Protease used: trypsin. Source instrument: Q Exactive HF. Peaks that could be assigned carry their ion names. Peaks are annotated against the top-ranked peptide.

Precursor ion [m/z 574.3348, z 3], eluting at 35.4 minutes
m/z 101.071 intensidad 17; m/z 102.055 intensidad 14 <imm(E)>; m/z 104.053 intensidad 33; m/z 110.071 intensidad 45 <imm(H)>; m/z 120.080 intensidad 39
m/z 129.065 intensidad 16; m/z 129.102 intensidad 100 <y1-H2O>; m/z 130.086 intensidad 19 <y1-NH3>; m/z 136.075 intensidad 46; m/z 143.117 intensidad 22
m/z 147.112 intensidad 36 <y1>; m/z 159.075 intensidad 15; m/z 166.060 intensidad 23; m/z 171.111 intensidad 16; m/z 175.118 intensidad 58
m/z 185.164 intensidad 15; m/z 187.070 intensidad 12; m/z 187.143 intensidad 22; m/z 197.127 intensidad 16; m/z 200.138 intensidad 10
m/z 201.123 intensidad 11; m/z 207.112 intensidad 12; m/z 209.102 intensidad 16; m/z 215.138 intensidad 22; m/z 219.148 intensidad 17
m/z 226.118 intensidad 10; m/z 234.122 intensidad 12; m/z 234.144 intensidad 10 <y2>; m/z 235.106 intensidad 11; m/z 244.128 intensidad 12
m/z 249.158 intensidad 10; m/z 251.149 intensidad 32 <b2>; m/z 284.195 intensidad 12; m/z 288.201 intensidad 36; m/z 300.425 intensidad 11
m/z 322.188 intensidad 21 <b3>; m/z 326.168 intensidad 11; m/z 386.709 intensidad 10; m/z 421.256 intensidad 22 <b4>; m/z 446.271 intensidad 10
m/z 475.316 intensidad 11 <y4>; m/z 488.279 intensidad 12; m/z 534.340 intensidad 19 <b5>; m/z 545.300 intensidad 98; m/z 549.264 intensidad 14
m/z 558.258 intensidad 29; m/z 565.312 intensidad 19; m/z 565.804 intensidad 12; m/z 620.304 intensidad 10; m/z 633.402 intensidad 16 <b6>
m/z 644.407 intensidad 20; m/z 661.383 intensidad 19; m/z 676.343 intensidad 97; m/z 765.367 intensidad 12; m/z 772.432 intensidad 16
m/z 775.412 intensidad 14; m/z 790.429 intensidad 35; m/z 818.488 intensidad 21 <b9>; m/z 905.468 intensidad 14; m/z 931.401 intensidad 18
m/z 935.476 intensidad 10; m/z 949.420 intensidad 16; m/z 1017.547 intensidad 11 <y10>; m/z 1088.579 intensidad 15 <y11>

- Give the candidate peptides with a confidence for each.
  IHAVLVAGGVEAEKLSK (prob. 99%)

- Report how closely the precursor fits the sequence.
  We calculate m/z 574.3367, so the error is -3.3 ppm.

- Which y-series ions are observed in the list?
  y1, y2, y4, y10 and y11.

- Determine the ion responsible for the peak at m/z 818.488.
  The peak at m/z 818.488 is the ion b9, which here means the first 9 residues (IHAVLVAGG), charge 1+.